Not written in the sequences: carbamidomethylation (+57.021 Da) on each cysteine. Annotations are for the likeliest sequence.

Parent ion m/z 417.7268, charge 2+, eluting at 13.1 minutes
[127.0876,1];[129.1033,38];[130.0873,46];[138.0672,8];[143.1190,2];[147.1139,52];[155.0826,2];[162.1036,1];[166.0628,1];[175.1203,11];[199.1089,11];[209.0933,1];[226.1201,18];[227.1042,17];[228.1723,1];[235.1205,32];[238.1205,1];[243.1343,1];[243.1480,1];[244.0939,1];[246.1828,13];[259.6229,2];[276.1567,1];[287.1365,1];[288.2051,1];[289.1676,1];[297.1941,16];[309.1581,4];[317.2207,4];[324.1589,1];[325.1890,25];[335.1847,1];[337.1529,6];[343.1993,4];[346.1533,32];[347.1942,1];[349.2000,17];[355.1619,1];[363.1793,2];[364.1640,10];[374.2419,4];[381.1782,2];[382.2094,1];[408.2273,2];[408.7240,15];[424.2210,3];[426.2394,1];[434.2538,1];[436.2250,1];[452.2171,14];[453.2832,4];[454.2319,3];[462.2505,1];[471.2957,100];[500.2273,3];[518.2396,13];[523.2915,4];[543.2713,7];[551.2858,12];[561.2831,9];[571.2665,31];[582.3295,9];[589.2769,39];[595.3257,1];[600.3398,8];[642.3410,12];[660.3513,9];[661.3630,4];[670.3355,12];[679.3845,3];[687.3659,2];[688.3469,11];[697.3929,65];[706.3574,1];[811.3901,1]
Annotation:
y1 +K	147.1139
y2 +V	246.1828
y3 +A	317.2207
y4 +G	374.2419
y5 +P	471.2957
y6 +E	600.3398
y7 +P	697.3929
y7^2	349.2000
b2 +HP	235.1205
b3 +E	364.1640
b5 +PG	518.2396
b5^2	259.6229
b6 +A	589.2769
b7 +V	688.3469
y1-H2O	129.1033
y1-NH3	130.0873
y2-H2O	228.1723
y6-H2O	582.3295
y7-H2O	679.3845
b3-H2O	346.1533
b5-H2O	500.2273
b6-H2O	571.2665
b7-H2O	670.3355
a6	561.2831
a7	660.3513
precursor-H2O^2	408.7240
internal PG-CO	127.0876
internal PG	155.0826
internal PE-CO	199.1089
internal PE-H2O	209.0933
internal PGA	226.1201
internal PE	227.1042
internal PEP	324.1589
internal PGAV	325.1890
internal EPGA	355.1619
internal PEPG	381.1782
internal PEPGA	452.2171
internal PEPGAV	551.2858
Best hit: HPEPGAVK [0.99]
PTMs: none
Molecular formula: C37H59N11O11
Share of listed intensity explained: 85%
Taxon: Trichoplusia ni

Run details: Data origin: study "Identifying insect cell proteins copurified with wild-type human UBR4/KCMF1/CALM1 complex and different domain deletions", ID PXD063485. Sample source (organism): Trichoplusia ni. Sample conditions: strain: High Five cells; material: purified recombinant human UBR4/KCMF1/CALM1 complex with copurified insect proteins; extract: HisTrap affinity and size-exclusion purification. Digestion: trypsin. Setup: Orbitrap Exploris 480, HCD.